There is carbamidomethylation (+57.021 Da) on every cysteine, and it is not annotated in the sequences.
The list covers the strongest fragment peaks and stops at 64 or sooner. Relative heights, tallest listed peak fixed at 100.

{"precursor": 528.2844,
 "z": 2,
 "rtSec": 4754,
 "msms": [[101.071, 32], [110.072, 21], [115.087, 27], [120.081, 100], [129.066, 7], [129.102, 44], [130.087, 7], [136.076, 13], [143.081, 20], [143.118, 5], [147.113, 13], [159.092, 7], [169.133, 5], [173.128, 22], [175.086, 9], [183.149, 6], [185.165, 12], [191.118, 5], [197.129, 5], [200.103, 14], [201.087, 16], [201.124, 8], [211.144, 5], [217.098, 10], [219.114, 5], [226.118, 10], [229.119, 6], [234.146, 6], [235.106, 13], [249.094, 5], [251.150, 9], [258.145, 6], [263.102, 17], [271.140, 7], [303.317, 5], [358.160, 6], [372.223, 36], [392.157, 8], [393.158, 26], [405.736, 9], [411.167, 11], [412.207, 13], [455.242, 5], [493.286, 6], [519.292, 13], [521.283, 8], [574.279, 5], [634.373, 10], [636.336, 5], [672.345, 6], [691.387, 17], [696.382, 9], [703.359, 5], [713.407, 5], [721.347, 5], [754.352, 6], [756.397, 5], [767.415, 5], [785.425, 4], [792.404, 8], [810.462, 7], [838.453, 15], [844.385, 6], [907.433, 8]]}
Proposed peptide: AAQLHLGFQA
Posterior probability: 99%
Other contenders: none in contention
PTMs: none | Chemical formula: C48H74N14O13 | Precursor mass error: -1.6 ppm | Matched intensity: 41% | Precursor neutral mass: 1054.554 Da | Cleavage: one end was not made by the enzyme | Residues the ladder does not order: Q9-A10
Peak labels:
120.08 → immonium F
101.07 → immonium Q
115.09 → a2
110.07 → immonium H
143.08 → b2
691.39 → b7
201.09 → y2-NH3
838.45 → b8
200.10 → y2-H2O
634.37 → b6
521.28 → b5
810.46 → a8
271.14 → b3
672.35 → y6
493.29 → a5
455.24 → int. HLGF
785.43 → y7

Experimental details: Proteins were cut into peptides with trypsin. How were the ions fragmented? By HCD.